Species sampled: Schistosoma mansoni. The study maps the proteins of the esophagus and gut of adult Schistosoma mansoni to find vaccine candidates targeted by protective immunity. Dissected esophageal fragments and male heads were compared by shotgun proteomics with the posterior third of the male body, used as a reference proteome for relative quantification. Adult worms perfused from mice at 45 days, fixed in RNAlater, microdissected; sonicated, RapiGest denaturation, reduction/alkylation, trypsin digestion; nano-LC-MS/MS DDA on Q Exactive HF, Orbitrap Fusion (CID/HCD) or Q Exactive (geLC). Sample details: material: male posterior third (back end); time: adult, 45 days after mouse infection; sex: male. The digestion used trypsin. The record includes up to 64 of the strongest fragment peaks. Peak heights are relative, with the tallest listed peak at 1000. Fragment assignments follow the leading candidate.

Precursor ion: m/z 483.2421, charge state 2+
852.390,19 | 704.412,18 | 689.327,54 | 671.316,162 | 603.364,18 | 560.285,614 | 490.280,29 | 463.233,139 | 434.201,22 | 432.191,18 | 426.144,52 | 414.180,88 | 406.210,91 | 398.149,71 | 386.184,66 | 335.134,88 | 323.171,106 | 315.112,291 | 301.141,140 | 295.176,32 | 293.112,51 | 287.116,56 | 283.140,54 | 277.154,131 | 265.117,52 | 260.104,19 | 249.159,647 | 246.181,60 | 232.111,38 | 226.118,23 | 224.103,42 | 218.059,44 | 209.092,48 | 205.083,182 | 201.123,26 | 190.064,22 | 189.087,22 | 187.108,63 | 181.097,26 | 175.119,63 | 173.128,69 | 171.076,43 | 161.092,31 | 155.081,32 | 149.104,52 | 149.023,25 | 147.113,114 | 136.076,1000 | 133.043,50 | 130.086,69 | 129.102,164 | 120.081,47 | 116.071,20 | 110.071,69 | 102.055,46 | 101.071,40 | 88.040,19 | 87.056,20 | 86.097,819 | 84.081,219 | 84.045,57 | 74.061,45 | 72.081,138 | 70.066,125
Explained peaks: 147.113 -> y1 +K | 246.181 -> y2 +V | 406.210 -> y3 +C[Carbamidomethyl] | 463.233 -> y4 +G | 560.285 -> y5 +P | 689.327 -> y6 +E | 852.390 -> y7 +Y | 277.154 -> b2 +LY | 129.102 -> y1-H2O | 130.086 -> y1-NH3 | 671.316 -> y6-H2O | 249.159 -> a2 | 155.081 -> internal PG | 190.064 -> internal GC[Carbamidomethyl]-CO | 218.059 -> internal GC[Carbamidomethyl] | 232.111 -> internal C[Carbamidomethyl]V-CO | 260.104 -> internal C[Carbamidomethyl]V | 265.117 -> internal YE-CO | 293.112 -> internal YE | 315.112 -> internal PGC[Carbamidomethyl] | 414.180 -> internal PGC[Carbamidomethyl]V | 70.066 -> imm(P) | 72.081 -> imm(V) | 84.045 -> imm(E-H2O) | 84.081 -> imm(K-NH3) | 86.097 -> imm(L/I) | 102.055 -> imm(E) | 133.043 -> imm(C(cam)) | 136.076 -> imm(Y)
Peptide call: LYEPGC[Carbamidomethyl]VK, 0.99
Modified residues: carbamidomethylation on C6 | Precursor mass error: +0.9 ppm | Intensity explained: 75% | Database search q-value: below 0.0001 | From protein: Proteasome subunit alpha type-3 (G4VHX9) | Protein's organism: Schistosoma mansoni